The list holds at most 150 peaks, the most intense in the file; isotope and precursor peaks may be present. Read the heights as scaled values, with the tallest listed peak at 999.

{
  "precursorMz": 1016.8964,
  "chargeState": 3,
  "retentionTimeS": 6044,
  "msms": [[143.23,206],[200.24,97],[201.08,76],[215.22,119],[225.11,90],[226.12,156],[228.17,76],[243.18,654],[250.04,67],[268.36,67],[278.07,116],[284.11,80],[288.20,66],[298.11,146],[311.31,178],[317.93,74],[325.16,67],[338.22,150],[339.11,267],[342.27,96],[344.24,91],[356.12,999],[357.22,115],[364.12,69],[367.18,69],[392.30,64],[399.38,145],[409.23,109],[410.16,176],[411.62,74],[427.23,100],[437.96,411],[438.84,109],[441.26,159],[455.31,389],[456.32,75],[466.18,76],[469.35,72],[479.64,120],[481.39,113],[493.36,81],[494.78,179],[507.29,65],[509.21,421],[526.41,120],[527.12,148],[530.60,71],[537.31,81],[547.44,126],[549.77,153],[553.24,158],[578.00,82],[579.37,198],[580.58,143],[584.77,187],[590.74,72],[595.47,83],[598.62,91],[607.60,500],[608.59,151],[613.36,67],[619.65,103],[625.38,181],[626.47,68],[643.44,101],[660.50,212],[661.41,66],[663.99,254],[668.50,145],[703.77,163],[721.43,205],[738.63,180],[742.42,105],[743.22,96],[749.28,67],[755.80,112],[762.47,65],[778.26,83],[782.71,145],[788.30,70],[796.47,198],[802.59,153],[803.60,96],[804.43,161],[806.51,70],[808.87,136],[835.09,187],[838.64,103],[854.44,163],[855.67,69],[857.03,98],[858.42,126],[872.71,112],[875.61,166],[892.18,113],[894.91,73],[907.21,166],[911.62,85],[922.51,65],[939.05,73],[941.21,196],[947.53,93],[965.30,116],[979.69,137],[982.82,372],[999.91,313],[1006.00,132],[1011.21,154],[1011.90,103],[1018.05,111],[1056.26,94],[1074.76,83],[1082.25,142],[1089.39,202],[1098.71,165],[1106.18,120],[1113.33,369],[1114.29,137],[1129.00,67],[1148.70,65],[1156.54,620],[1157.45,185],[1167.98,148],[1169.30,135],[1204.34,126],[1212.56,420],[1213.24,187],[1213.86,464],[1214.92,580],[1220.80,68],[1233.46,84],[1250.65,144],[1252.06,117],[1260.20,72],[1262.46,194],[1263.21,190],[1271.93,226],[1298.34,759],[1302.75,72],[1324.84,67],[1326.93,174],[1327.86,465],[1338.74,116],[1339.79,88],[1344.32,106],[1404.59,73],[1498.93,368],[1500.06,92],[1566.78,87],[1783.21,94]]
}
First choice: QNLVAVLSNGTAVLGLGDIGPLASKPVMEGK (secure, 98%)
Chemical formula: C134H230N36O42S
Precursor error: -0.5 ppm
Share of listed intensity explained: 34%
Bonds covered: 18 of 30
Measured neutral mass: 3047.667 Da
Order not fixed by the main ion series: Q1-N2, N9-A12, V13-L14, G20-P21, L22-A23, P26-K31
Peak identities:
| m/z | ion |
|---|---|
| 660.50 | y6+ |
| 788.30 | y7+ |
| 875.61 | y8+ |
| 530.60 | y10++ |
| 1213.86 | y12+ |
| 607.60 | y12++ |
| 1326.93 | y13+ |
| 663.99 | y13++ |
| 1498.93 | y15+ |
| 806.51 | y16++ |
| 835.09 | y17++ |
| 941.21 | y19++ |
| 742.42 | y23+++ |
| 1212.56 | y25++ |
| 1262.46 | y26++ |
| 243.18 | b2+ |
| 356.12 | b3+ |
| 455.31 | b4+ |
| 526.41 | b5+ |
| 625.38 | b6+ |
| 738.63 | b7+ |
| 804.43 | b17++ |
| 225.11 | b2-H2O+ |
| 226.12 | b2-NH3+ |
| 338.22 | b3-H2O+ |
| 922.51 | b9-NH3+ |
| 1250.65 | b13-NH3+ |
| 215.22 | a2+ |
| 721.43 | b7-NH3+ or y14++ |
| 1156.54 | y11+ or y24++ |
| 1011.21 | p-H2O+++ |
| 357.22 | b3+ isotope |
| 456.32 | b4+ isotope |
| 626.47 | b6+ isotope |
| 661.41 | y6+ isotope |
| 1500.06 | y15+ isotope |

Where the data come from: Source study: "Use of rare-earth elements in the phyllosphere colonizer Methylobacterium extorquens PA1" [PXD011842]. The origin of the sample is Methylorubrum extorquens PA1. Proteins were cut into peptides with trypsin. Tandem mass spectra were obtained on Orbitrap Fusion by means of HCD fragmentation. Fragments were measured at unit resolution, so match them within 0.5 m/z.